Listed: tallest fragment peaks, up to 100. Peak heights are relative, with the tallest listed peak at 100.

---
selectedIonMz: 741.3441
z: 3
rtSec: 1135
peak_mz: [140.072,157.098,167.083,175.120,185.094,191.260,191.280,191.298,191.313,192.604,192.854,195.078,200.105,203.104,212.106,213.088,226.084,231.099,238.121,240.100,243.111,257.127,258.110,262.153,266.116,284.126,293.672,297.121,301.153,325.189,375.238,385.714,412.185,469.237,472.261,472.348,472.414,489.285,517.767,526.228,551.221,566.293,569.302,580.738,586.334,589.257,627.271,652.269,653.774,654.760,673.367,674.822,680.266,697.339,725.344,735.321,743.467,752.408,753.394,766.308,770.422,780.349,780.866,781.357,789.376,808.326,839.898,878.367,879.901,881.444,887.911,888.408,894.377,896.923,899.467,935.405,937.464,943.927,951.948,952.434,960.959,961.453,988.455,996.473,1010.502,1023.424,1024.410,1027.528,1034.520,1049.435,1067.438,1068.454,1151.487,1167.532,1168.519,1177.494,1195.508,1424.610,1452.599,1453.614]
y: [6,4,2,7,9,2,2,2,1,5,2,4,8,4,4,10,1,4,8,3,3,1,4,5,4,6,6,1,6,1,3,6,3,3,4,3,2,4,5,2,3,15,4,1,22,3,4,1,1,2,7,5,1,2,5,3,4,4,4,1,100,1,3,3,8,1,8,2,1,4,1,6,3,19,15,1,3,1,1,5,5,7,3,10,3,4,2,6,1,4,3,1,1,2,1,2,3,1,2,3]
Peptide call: none found

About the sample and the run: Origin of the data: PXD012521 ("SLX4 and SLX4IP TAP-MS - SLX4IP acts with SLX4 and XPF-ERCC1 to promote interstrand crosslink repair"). The sample was sourced from Homo sapiens. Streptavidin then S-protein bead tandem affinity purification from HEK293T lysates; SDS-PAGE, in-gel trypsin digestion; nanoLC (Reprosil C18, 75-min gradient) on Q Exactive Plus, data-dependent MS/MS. Sample conditions: strain: HEK293T; material: cells; treatment: mitomycin C; dose: 100 ng/ml; time: 24 h; extract: tandem affinity purification (streptavidin and S-protein beads). Cleaved with trypsin. The fragmentation method was HCD.